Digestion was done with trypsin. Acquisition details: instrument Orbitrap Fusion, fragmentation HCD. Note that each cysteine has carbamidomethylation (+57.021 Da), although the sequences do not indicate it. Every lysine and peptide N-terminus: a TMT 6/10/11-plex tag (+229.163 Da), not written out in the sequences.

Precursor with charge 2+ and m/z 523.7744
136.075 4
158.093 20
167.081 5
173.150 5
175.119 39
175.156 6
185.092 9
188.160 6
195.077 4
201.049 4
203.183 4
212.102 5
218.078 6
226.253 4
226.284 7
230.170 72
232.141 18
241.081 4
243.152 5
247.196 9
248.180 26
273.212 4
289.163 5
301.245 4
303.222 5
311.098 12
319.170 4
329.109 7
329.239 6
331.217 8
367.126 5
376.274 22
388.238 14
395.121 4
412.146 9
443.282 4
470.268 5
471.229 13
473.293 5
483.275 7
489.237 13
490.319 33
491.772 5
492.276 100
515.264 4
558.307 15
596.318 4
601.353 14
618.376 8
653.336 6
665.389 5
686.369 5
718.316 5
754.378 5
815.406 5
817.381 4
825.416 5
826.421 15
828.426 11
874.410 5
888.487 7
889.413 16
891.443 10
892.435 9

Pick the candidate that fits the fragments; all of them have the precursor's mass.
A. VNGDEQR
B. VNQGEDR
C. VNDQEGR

The peptide is VNDQEGR (C).

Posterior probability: 98%
Ions assigned: 175.119 = y1; 232.141 = y2; 489.237 = y4; 718.316 = y6; 329.239 = b1; 443.282 = b2; 558.307 = b3; 686.369 = b4; 815.406 = b5; 158.093 = y1-17; 471.229 = y4-18; 301.245 = a1; 515.264 = precursor-17^2; 230.170 = tag ion